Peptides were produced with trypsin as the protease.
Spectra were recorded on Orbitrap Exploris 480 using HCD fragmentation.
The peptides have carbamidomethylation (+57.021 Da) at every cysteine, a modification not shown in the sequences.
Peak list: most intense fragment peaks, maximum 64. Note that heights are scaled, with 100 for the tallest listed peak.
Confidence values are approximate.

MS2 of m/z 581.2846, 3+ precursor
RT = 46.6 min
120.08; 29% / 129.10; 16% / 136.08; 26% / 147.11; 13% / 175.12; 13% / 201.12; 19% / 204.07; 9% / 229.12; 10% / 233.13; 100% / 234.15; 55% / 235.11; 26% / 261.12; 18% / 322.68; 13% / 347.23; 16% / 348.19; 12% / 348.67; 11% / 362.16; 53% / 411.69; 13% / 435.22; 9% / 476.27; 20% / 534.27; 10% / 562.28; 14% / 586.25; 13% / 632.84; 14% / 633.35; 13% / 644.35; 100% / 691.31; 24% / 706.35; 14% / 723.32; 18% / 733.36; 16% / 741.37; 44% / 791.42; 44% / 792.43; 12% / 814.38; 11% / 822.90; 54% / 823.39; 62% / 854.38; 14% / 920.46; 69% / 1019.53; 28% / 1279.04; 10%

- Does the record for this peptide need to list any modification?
  Negative.

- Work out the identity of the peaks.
  y6 (644.35), a2 (233.13), y8 (920.46), y15^2 (822.90), b7^2 (362.16), y14^2 (741.37), y7 (791.42), F immonium (120.08), y9 (1019.53), Y immonium (136.08), y4 (476.27), int VE-28 (201.12), b2 (261.12), b7 (723.32), b6 (586.25), y6^2 (322.68), y1 (175.12), b8^2 (411.69), y15-17^2 (814.38), int VE (229.12)

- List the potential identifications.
  PYGGPNHVEFPAPFGR [0.99]

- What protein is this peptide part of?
  Probable ATP-citrate synthase (acly-1, P53585), residues 240 to 255.

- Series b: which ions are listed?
  b2, b6, b7 and b8.